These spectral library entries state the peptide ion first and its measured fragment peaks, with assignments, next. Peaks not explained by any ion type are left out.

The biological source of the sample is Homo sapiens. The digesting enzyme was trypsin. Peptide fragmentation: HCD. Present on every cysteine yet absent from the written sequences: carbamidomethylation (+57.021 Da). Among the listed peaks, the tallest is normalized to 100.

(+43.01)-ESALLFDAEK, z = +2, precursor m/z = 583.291
mz 835.447 intensity 12 "y7"
mz 722.370 intensity 28 "y6"
mz 609.285 intensity 26 "y5"
mz 462.221 intensity 17 "y4"
mz 444.208 intensity 4 "b4"
mz 376.188 intensity 3 "int LFD"
mz 347.192 intensity 15 "y3"
mz 334.139 intensity 8 "int FDA"
mz 331.125 intensity 21 "b3"
mz 313.113 intensity 32 "b3-H2O"
mz 276.155 intensity 8 "y2"
mz 272.161 intensity 8 "int SAL"
mz 263.103 intensity 3 "int FD"
mz 261.160 intensity 3 "int LF"
mz 260.087 intensity 16 "b2"
mz 258.145 intensity 10 "y2-H2O"
mz 242.077 intensity 39 "b2-H2O"
mz 233.165 intensity 4 "int LF-CO"
mz 201.087 intensity 4 "int AE"
mz 173.056 intensity 35 "b1"
mz 159.077 intensity 4 "int SA"
mz 147.113 intensity 19 "y1"
mz 145.060 intensity 27 "a1"
mz 130.086 intensity 8 "y1-NH3"
mz 129.102 intensity 35 "y1-H2O"
mz 120.081 intensity 27 "imm F"
mz 102.055 intensity 41 "imm E"
mz 86.097 intensity 100 "imm L/I"
mz 84.081 intensity 20 "imm K-NH3"
mz 84.045 intensity 14 "imm E-H2O"
Assignment confidence: 99%

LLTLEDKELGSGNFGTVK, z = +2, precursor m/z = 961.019
mz 1593.819 intensity 13 "y15"
mz 1480.727 intensity 36 "y14"
mz 1370.722 intensity 11 "b13"
mz 1351.685 intensity 42 "y13"
mz 1236.661 intensity 34 "y12"
mz 1108.565 intensity 58 "y11"
mz 1090.556 intensity 11 "y11-H2O"
mz 1055.602 intensity 25 "b9"
mz 979.521 intensity 61 "y10"
mz 952.015 intensity 36 "precursor-H2O 2+"
mz 942.513 intensity 36 "b8"
mz 924.506 intensity 18 "b8-H2O"
mz 904.477 intensity 16 "y17 2+"
mz 866.438 intensity 100 "y9"
mz 847.935 intensity 46 "y16 2+"
mz 813.474 intensity 12 "b7"
mz 809.418 intensity 23 "y8"
mz 797.412 intensity 17 "y15 2+"
mz 722.383 intensity 16 "y7"
mz 685.378 intensity 11 "b6"
mz 551.320 intensity 20 "y5"
mz 459.211 intensity 21 "int TLED"
mz 457.265 intensity 23 "int LTLE"
mz 423.297 intensity 23 "b4-H2O"
mz 404.251 intensity 25 "y4"
mz 347.229 intensity 14 "y3"
mz 344.183 intensity 17 "int TLE"
mz 328.224 intensity 63 "b3"
mz 310.213 intensity 40 "b3-H2O"
mz 246.181 intensity 26 "y2"
mz 227.176 intensity 51 "b2"
mz 215.139 intensity 27 "int LT"
mz 201.124 intensity 13 "int TV"
mz 199.181 intensity 56 "a2"
mz 187.144 intensity 21 "int LT-CO"
mz 183.113 intensity 11 "int TV-H2O"
mz 147.113 intensity 26 "y1"
mz 130.087 intensity 15 "y1-NH3"
mz 129.103 intensity 40 "y1-H2O"
mz 120.081 intensity 26 "imm F"
Assignment confidence: 99%

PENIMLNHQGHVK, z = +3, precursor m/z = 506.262
mz 1063.553 intensity 9 "y9"
mz 932.514 intensity 4 "y8"
mz 819.418 intensity 9 "y7"
mz 802.401 intensity 4 "y7-NH3"
mz 705.380 intensity 10 "y6"
mz 585.272 intensity 4 "b5"
mz 568.321 intensity 5 "y5"
mz 551.293 intensity 8 "y5-NH3"
mz 532.276 intensity 3 "y9 2+"
mz 493.251 intensity 4 "int LNHQ"
mz 454.231 intensity 5 "b4"
mz 440.263 intensity 12 "y4"
mz 426.235 intensity 12 "a4"
mz 359.174 intensity 5 "int NIM"
mz 357.178 intensity 5 "int ENI"
mz 341.144 intensity 20 "b3"
mz 339.165 intensity 4 "int ENI-H2O"
mz 294.155 intensity 3 "int GHV"
mz 246.181 intensity 10 "y2"
mz 227.103 intensity 31 "b2"
mz 199.108 intensity 39 "a2"
mz 147.113 intensity 35 "y1"
mz 130.086 intensity 23 "y1-NH3"
mz 129.102 intensity 100 "y1-H2O"
mz 110.072 intensity 29 "imm H"
Assignment confidence: 99%